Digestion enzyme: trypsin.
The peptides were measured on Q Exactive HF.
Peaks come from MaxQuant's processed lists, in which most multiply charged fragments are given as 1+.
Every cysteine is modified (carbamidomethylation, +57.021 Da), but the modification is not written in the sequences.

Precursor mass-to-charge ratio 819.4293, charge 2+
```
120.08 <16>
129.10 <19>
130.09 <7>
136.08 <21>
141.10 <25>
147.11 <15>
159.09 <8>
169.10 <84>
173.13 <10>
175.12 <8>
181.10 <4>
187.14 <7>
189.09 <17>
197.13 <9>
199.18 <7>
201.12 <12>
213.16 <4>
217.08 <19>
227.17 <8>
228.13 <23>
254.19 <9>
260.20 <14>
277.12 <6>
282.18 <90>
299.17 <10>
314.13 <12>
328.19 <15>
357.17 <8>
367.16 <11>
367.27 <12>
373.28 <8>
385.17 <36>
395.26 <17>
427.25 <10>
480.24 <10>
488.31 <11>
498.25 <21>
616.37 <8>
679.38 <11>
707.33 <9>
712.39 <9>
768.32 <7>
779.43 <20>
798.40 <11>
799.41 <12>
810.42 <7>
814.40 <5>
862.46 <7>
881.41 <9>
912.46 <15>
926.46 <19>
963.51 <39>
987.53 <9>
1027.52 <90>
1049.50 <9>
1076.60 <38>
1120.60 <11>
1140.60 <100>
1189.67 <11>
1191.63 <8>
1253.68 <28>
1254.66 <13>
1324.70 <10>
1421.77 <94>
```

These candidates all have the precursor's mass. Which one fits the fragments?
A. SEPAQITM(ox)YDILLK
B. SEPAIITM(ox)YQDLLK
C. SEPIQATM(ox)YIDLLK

B, sequence SEPAIITM(ox)YQDLLK. Counting the matched b and y ions gives 9 for A, 17 for B and 8 for C.

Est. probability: 0.99
Explained peaks:
- 129.10: y1-H2O
- 130.09: y1-NH3
- 136.08: Imm-Y
- 141.10: PA-CO internal
- 147.11: y1
- 169.10: PA internal
- 189.09: a2
- 199.18: II-CO internal
- 217.08: b2
- 227.17: II internal
- 260.20: y2
- 282.18: PAI internal
- 314.13: b3
- 357.17: a4
- 367.16: b4-H2O
- 373.28: y3
- 385.17: b4
- 395.26: PAII internal
- 480.24: b5-H2O
- 488.31: y4
- 498.25: b5
- 616.37: y5
- 712.39: b7
- 779.43: y6
- 810.42: precursor-H2O 2+
- 926.46: y7
- 963.51: y8-CH4SO
- 1027.52: y8
- 1076.60: y9-CH4SO
- 1140.60: y9
- 1253.68: y10
- 1324.70: y11
- 1421.77: y12